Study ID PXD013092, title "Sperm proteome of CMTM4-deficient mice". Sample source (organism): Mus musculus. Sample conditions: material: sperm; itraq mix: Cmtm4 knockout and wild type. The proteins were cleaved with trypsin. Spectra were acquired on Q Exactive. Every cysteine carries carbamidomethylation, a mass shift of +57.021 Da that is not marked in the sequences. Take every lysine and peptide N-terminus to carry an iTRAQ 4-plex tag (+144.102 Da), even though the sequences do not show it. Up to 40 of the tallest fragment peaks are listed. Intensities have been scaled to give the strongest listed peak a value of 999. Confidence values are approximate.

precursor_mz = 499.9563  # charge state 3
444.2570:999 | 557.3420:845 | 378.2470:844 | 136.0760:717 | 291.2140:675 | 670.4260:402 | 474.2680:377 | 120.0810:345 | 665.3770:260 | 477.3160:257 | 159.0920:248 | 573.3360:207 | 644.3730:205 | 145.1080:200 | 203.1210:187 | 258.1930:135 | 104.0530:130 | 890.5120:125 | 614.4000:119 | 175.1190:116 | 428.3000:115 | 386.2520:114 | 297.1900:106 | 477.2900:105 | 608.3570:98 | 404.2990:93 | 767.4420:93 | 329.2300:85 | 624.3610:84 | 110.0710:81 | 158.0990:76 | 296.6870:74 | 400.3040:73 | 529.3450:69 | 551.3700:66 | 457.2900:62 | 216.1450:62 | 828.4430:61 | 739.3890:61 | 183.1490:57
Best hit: ALDLLYGMVSK (confidence 99%)
Modified residues: only the fixed ones
Formula: C63[13C]6H116N14[15N]2O18S
Calculated monoisotopic mass: 1496.8516 Da
Protein's organism: Mus musculus
Order taken from the database: none
Ion assignments: {"y1": 291.2140, "y2": 378.2470, "y3": 477.3160, "y4": 608.3570, "y5": 665.3770, "y6": 828.4430, "b1": 216.1450, "b2": 329.2300, "b3": 444.2570, "b4": 557.3420, "b5": 670.4260, "b7": 890.5120, "a4": 529.3450, "Imm-M": 104.0530, "Imm-Y": 136.0760, "tag ion": 145.1080}